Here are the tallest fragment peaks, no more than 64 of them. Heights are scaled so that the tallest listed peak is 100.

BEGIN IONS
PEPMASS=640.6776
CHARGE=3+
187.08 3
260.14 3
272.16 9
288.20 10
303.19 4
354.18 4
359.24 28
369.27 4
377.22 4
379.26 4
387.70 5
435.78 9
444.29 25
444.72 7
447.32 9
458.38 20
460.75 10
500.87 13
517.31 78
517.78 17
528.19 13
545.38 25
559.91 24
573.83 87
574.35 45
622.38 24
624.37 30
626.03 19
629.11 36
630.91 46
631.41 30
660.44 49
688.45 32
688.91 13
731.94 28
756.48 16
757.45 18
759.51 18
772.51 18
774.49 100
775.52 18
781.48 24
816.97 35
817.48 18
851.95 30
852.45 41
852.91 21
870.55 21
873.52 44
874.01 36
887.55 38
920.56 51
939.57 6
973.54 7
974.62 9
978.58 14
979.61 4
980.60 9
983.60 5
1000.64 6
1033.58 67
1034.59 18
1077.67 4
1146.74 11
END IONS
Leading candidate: SIARDYDVLINDSVALR
Est. probability: 0.99
Molecular formula: C83H138N24O28 | Precursor error: -0.1 ppm | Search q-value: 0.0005 | Order not shown by the fragments: S1-V8
Annotation:
mz,ion
272.16,b3+ or b5++
288.20,y2+
359.24,y3+
387.70,y7++
444.29,y8++
458.38,y4+
460.75,b8++
500.87,y9++
517.31,b9++
545.38,y5+
573.83,b10++
630.91,b11++
660.44,y6+
688.45,b12++
731.94,b13++
756.48,y7-H2O+
757.45,y7-NH3+
772.51,b14-H2O++
774.49,y7+
775.52,y7+ isotope
781.48,b14++
816.97,b15++
870.55,y8-NH3+
873.52,b16++
887.55,y8+
920.56,b8+
983.60,y9-NH3+
1000.64,y9+
1033.58,b9+
1034.59,b9+ isotope
1146.74,b10+

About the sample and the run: The sample analysed here came from Acidithiobacillus caldus. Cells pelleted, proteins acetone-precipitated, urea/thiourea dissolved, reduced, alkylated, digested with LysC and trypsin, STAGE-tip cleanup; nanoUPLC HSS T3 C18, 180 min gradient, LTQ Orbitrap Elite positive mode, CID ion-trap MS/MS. Sample conditions: material: planktonic cells. The enzyme used for digestion was trypsin. The experiment used LTQ Orbitrap Elite as its mass spectrometer. Expect fragment mass errors of up to 0.5 m/z.